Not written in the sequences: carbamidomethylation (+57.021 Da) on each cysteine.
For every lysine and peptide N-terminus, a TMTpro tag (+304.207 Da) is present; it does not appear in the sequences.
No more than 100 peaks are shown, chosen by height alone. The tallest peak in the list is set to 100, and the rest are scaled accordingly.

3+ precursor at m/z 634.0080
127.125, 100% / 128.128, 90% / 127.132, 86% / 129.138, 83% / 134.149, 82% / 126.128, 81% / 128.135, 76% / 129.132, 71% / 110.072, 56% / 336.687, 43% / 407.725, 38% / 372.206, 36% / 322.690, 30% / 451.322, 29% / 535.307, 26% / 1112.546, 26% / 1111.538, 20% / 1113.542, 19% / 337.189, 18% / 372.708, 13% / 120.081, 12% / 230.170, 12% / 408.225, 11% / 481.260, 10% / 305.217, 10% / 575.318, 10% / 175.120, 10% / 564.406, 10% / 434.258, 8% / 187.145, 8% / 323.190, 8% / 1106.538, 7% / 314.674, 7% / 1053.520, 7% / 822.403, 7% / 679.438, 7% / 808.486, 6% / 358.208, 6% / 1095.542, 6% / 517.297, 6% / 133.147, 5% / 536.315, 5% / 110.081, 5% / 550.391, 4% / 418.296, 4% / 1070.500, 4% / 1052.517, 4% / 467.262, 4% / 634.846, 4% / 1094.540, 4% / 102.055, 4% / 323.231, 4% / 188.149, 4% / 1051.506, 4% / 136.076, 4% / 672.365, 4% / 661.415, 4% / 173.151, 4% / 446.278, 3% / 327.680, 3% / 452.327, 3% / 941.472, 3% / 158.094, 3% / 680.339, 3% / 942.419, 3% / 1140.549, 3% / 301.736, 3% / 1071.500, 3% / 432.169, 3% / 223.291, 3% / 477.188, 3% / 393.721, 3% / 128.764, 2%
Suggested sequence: ETHAAFMEEVK
Probability correct: 0.90
Molecular formula: C72[13C]14H136N16[15N]4O25S; Precursor error: -1.9 ppm; Matched intensity: 78%; Backbone bonds with an ion: 10 of 10; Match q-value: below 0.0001
Marked peaks: y1 at 451.322 | y2 at 550.391 | y3 at 679.438 | y4 at 808.486 | b1 at 434.258 | b2 at 535.307 | b3 at 672.365 | b3^2+ at 336.687 | b4^2+ at 372.206 | b5^2+ at 407.725 | b6^2+ at 481.260 | b2-H2O at 517.297 | b3-H2O^2+ at 327.680 | immonium E at 102.055 | immonium H at 110.072 | immonium F at 120.081 | tag ion at 305.217 | reporter at 126.128 | reporter at 127.125 | reporter at 127.132 | reporter at 128.128 | reporter at 128.135 | reporter at 129.132 | reporter at 129.138 | reporter at 133.147 | reporter at 134.149 | b3^2+ 13C at 337.189 | b4^2+ 13C at 372.708 | b5^2+ 13C at 408.225 | y1 13C at 452.327

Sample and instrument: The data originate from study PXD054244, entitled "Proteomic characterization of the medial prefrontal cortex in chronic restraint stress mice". Source organism: Mus musculus. The proteins had been digested by trypsin. The instrument used was Orbitrap Fusion Lumos.